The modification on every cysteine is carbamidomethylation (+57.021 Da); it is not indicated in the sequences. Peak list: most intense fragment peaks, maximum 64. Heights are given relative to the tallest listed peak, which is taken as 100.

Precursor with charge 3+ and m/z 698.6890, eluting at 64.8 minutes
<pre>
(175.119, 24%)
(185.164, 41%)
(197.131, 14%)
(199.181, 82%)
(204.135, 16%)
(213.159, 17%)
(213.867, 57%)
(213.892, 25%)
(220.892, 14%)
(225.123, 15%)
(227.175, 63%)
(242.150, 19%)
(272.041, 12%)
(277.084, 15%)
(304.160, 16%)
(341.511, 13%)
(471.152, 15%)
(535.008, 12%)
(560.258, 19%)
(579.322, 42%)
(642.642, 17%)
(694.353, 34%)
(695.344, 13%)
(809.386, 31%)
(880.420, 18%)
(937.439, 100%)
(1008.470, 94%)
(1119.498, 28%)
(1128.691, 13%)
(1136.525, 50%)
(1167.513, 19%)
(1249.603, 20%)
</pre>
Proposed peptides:
1. LLLQM[Oxidation]ETIQAGADDFKER (high)
Modifications: oxidation on M5
Chemical formula: C90H148N24O31S
Error: -0.5 ppm
Matched intensity: 68%
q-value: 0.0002
Protein match: Phakinin (Bfsp2, Q6NVD9)
Location: 175-192
Protein's organism: Mus musculus
Observed mass: 2093.045 Da
Order not fixed by the main ion series: L3-T7, F15-K16
Fragment ions:
<pre>
(175.119, 24%) "y1"
(185.164, 41%) "unknown"
(197.131, 14%) "unknown"
(199.181, 82%) "a2"
(204.135, 16%) "unknown"
(213.159, 17%) "unknown"
(213.867, 57%) "unknown"
(213.892, 25%) "unknown"
(220.892, 14%) "unknown"
(225.123, 15%) "unknown"
(227.175, 63%) "b2"
(242.150, 19%) "internal-LQ"
(272.041, 12%) "unknown"
(277.084, 15%) "internal-M[Oxidation]E"
(304.160, 16%) "y2"
(341.511, 13%) "unknown"
(471.152, 15%) "unknown"
(535.008, 12%) "unknown"
(560.258, 19%) "y10-NH3²⁺"
(579.322, 42%) "y4"
(642.642, 17%) "unknown"
(694.353, 34%) "y5"
(695.344, 13%) "unknown"
(809.386, 31%) "y6"
(880.420, 18%) "y7"
(937.439, 100%) "y8"
(1008.470, 94%) "y9"
(1119.498, 28%) "y10-NH3"
(1128.691, 13%) "unknown"
(1136.525, 50%) "y10"
(1167.513, 19%) "unknown"
(1249.603, 20%) "y11"
</pre>

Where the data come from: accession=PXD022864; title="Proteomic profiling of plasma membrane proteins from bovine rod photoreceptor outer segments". The study covers Bos taurus and Mus musculus. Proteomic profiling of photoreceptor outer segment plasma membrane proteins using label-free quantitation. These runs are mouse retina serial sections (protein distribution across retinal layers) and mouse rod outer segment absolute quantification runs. Sample details: material: retina serial section; section number: 1. Digestion: trypsin. Fragmentation was carried out by HCD, with Q Exactive HF as the instrument.